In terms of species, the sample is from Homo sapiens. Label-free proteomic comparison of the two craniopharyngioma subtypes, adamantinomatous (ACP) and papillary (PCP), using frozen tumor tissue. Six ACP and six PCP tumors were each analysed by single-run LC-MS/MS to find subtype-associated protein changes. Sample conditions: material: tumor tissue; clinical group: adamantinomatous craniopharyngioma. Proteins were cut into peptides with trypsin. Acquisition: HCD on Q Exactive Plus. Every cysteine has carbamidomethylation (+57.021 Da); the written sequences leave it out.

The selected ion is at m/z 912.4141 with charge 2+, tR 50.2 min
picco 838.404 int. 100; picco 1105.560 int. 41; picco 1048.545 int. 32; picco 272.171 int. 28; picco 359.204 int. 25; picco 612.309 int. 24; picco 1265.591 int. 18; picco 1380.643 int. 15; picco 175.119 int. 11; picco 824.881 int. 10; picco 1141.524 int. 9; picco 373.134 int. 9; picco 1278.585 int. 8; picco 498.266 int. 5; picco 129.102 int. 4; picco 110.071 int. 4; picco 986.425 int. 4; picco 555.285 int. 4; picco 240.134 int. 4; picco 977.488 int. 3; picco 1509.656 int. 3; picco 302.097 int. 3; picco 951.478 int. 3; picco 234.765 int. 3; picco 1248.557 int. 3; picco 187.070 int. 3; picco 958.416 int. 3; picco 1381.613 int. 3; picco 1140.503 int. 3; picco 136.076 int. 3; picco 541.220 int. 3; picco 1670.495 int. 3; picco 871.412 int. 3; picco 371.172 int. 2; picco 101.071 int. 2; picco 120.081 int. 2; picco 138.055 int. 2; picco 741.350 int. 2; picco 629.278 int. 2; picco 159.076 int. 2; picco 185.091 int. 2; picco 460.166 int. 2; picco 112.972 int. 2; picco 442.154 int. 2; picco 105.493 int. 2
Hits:
* VSAGEDCGPLPEGGPEPR - 0.99
PTMs: only the fixed ones
Elemental formula: C75H118N22O29S
Theoretical neutral mass: 1822.8156 Da
Error: -1.1 ppm
Share of listed intensity explained: 72%
Bond coverage: 12 of 17
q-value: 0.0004
Protein match: Pro-opiomelanocortin (POMC, P01189)
Neutral mass: 1822.814 Da
Order not shown by the fragments: V1-G4, E5-D6, P15-E16
Matched peaks: 175.119 y1+ | 272.171 y2+ | 498.266 y4+ | 555.285 y5+ | 612.309 y6+ | 741.350 y7+ | 838.404 y8+ | 951.478 y9+ | 1048.545 y10+ | 1105.560 y11+ | 1265.591 y12+ | 1509.656 y14+ | 986.425 b10+ | 1248.557 y12-NH3+ | 240.134 b3-H2O+ | 541.220 b6-H2O+ | 159.076 internal SA | 187.070 internal GE | 302.097 internal GED | 373.134 internal AGED